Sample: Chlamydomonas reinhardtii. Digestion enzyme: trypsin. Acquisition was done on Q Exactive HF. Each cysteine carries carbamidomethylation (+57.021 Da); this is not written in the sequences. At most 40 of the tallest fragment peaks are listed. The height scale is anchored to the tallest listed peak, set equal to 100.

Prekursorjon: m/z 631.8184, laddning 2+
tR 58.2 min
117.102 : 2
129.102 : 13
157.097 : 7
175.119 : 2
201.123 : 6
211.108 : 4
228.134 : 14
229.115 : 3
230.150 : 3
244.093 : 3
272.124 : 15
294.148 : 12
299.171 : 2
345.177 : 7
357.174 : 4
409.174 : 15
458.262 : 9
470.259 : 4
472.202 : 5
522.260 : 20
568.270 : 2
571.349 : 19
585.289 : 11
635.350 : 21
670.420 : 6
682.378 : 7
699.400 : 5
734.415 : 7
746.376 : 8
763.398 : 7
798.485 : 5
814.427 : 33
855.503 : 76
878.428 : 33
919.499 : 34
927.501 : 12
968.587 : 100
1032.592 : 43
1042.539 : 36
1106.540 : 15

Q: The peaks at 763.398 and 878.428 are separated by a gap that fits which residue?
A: Gap: 115.030 | Match: aspartate (D) | Residue mass: 115.027

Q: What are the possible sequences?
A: GVDLDQLLDM[Oxidation]K
Posterior probability: 99%

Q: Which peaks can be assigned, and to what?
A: 129.102 -> a2+, 157.097 -> b2+, 230.150 -> y2-CH4SO+, 272.124 -> b3+, 294.148 -> y2+, 345.177 -> y3-CH4SO+, 357.174 -> int LDQ, 409.174 -> y3+, 458.262 -> y4-CH4SO+, 470.259 -> int LDQL, 472.202 -> int DLDQ, 522.260 -> y4+, 571.349 -> y5-CH4SO+, 699.400 -> y6-CH4SO+, 746.376 -> y6-NH3+, 763.398 -> y6+, 814.427 -> y7-CH4SO+, 878.428 -> y7+, 1042.539 -> y9-CH4SO+, 1106.540 -> y9+

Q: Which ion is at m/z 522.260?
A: m/z 522.260 is assigned as y4+, that is, the last 4 residues (LDMK), charge 1+.